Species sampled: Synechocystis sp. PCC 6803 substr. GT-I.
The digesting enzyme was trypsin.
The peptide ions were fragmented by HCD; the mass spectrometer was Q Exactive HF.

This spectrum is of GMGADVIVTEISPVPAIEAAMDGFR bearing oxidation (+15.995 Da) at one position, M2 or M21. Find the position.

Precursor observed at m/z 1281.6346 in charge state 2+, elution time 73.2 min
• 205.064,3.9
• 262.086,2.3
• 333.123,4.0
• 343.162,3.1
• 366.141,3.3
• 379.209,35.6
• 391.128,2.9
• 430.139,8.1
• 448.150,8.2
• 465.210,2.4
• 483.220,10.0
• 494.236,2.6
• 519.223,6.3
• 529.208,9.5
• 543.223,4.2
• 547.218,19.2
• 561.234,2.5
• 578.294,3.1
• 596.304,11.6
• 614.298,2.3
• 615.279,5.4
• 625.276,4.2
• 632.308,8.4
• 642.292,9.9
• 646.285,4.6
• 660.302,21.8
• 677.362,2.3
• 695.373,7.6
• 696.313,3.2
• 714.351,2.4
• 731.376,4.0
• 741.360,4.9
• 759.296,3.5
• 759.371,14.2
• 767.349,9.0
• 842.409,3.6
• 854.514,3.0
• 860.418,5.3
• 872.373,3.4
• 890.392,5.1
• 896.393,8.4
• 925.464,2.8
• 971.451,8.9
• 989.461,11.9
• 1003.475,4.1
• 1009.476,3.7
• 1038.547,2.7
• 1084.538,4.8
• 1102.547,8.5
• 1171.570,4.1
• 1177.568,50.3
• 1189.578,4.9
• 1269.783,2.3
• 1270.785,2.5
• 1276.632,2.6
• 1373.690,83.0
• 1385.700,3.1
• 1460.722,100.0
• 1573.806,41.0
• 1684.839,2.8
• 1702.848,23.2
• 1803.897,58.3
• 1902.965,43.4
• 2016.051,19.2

y13+ at 1373.690, y14+ at 1460.722 and y17+ at 1803.897 can be matched with the modification on M2, but not with it on M21. So it is M2: GM[Oxidation]GADVIVTEISPVPAIEAAMDGFR.

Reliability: near certain
Ions assigned:
* 379.209 = y3+ +GFR
* 494.236 = y4+ +D
* 625.276 = y5+ +M
* 696.313 = y6+ +A
* 767.349 = y7+ +A
* 896.393 = y8+ +E
* 1009.476 = y9+ +I
* 1177.568 = y11+ +PA
* 1276.632 = y12+ +V
* 1373.690 = y13+ +P
* 1460.722 = y14+ +S
* 1573.806 = y15+ +I
* 1702.848 = y16+ +E
* 1803.897 = y17+ +T
* 1902.965 = y18+ +V
* 2016.051 = y19+ +I
* 205.064 = b2+ +GM[Oxidation]
* 262.086 = b3+ +G
* 333.123 = b4+ +A
* 448.150 = b5+ +D
* 547.218 = b6+ +V
* 660.302 = b7+ +I
* 759.371 = b8+ +V
* 860.418 = b9+ +T
* 989.461 = b10+ +E
* 1102.547 = b11+ +I
* 1189.578 = b12+ +S
* 1385.700 = b14+ +PV
* 1684.839 = y16-H2O+
* 430.139 = b5-H2O+
* 483.220 = b6-CH4SO+
* 529.208 = b6-H2O+
* 596.304 = b7-CH4SO+
* 642.292 = b7-H2O+
* 695.373 = b8-CH4SO+
* 741.360 = b8-H2O+
* 842.409 = b9-H2O+
* 925.464 = b10-CH4SO+
* 971.451 = b10-H2O+
* 1038.547 = b11-CH4SO+
* 1084.538 = b11-H2O+
* 1171.570 = b12-H2O+
* 519.223 = a6+
* 632.308 = a7+
* 731.376 = a8+
* 343.162 = internal-GADV
* 391.128 = internal-M[Oxidation]GAD